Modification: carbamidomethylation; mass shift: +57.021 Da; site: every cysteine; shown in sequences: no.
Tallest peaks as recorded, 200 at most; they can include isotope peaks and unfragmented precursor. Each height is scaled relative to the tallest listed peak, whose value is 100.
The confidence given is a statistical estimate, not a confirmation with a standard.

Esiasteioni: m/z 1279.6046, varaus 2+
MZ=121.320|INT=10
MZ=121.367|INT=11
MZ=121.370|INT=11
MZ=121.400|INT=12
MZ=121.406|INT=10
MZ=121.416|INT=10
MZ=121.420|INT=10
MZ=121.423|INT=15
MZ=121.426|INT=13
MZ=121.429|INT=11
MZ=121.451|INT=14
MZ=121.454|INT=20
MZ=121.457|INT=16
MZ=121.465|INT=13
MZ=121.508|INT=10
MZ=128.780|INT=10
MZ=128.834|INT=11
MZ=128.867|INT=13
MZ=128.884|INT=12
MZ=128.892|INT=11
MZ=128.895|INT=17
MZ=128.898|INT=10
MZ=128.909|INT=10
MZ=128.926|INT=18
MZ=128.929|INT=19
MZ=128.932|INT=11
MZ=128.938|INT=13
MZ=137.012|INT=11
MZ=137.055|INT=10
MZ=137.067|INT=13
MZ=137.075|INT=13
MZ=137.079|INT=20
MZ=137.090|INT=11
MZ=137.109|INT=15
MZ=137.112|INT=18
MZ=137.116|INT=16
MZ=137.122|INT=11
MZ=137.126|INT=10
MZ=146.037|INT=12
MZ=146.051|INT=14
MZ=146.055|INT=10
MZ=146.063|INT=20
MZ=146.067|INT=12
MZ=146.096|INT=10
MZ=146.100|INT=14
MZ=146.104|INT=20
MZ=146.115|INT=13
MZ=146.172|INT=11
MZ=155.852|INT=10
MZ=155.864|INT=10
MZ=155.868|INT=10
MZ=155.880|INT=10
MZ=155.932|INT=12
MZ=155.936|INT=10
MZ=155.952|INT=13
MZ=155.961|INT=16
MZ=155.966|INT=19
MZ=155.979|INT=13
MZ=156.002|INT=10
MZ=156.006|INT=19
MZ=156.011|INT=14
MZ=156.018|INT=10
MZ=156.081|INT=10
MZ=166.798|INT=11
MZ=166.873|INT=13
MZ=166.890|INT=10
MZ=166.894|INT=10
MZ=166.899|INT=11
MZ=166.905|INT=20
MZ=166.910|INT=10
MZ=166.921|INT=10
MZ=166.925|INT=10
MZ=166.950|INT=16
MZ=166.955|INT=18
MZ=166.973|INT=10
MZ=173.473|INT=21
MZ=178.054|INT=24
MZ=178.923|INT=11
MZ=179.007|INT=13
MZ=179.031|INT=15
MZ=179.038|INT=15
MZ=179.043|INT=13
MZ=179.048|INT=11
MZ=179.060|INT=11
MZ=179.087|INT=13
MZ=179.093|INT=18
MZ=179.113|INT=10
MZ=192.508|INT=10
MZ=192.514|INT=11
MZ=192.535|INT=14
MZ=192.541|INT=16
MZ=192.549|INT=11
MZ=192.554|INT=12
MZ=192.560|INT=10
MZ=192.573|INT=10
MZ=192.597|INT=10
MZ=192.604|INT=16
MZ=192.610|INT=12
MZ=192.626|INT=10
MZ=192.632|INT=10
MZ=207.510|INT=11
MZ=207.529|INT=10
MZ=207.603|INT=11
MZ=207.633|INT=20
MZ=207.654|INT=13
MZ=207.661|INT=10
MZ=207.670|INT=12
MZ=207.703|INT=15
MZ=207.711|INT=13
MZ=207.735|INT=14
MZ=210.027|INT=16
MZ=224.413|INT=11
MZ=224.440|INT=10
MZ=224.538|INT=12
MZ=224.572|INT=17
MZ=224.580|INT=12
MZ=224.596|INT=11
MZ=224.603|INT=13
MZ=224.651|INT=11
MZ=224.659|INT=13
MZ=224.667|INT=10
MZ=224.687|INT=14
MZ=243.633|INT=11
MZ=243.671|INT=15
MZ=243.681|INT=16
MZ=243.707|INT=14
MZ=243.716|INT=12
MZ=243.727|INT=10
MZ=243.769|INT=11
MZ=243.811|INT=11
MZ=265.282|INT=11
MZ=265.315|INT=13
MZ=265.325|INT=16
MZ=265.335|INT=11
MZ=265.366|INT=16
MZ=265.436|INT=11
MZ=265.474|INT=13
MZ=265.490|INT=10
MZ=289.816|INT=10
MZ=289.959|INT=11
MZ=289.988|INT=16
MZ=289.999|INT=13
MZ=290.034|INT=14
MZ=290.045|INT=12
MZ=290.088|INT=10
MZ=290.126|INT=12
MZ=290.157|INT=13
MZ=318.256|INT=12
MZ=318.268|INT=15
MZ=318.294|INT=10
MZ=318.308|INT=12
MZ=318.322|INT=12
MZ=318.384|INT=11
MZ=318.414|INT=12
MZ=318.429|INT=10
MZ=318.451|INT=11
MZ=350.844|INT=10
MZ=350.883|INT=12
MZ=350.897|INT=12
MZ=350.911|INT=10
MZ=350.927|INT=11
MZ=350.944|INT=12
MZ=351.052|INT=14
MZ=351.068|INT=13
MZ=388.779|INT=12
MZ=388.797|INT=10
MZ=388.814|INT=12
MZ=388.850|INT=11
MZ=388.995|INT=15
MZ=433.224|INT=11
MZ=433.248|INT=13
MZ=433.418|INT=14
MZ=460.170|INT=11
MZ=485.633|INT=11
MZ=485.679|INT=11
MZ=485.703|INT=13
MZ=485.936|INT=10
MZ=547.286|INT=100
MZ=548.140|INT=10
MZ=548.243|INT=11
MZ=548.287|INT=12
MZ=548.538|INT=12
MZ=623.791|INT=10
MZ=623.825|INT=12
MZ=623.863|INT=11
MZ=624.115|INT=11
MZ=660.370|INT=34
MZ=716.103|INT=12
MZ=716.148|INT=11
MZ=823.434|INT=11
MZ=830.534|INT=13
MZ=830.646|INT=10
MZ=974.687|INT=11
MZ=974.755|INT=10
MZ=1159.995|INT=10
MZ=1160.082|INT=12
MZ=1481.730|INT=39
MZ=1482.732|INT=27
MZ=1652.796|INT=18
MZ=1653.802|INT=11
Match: TNDEVSLFGNPTSNTSAYLPSSTR
Probability: 60%
Competing matches: none
Precursor neutral mass: 2557.195 Da
Assigned peaks: 547.29 (y5); 1481.73 (y14); 660.37 (y6); 1482.73 (y14 M+1); 1652.80 (y16); 548.29 (y5 M+1); 460.17 (b4); 823.43 (y7); 1653.80 (y16 M+1)

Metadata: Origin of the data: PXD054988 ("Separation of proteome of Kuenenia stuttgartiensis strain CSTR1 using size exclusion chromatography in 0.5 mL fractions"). The sample is from Candidatus Kuenenia stuttgartensis. Protease for the digest: trypsin. Instrument: Orbitrap Fusion, HCD.